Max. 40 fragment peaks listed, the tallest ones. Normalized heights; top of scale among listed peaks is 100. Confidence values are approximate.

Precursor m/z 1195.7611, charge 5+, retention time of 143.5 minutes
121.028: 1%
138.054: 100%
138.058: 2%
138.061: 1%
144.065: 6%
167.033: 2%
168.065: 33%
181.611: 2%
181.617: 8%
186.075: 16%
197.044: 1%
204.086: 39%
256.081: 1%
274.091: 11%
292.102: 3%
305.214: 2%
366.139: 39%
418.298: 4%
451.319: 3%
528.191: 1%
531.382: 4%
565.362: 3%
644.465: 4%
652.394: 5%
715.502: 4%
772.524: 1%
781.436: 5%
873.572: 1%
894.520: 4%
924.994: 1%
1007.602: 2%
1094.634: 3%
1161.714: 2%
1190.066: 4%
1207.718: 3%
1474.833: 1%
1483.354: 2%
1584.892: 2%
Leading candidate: (tmtpro)-LLIAGTNSSDLQQILSLLESNK(tmtpro) carrying about 3009 Da of N-glycan of unsettled composition
Confidence: 0.90
Measured neutral mass: 5973.769 Da
Ion assignments: 138.054 = oxonium HexNAc fragment, 144.065 = oxonium HexNAc fragment, 168.065 = oxonium HexNAc-2H2O, 186.075 = oxonium HexNAc-H2O, 204.086 = oxonium HexNAc, 274.091 = oxonium NeuAc-H2O, 292.102 = oxonium NeuAc, 305.214 = cleaved tag, 366.139 = oxonium HexHexNAc, 418.298 = b1, 451.319 = y1, 528.191 = oxonium Hex2HexNAc, 531.382 = b2, 565.362 = y2, 644.465 = b3, 652.394 = y3, 715.502 = b4, 772.524 = b5, 781.436 = y4, 873.572 = b6, 894.520 = y5, 1007.602 = y6, 1094.634 = y7, 1207.718 = y8, 1483.354 = Y0(2+), 1584.892 = Y1(2+)

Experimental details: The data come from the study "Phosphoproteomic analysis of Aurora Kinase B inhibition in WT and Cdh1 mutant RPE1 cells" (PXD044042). Sample species: Homo sapiens. The sample: strain: RPE1; material: cells; tmt mix: wild type and Cdh1 mutant, barasertib and untreated. Proteins were digested with trypsin. Fragmentation by HCD; spectra measured on Orbitrap Eclipse.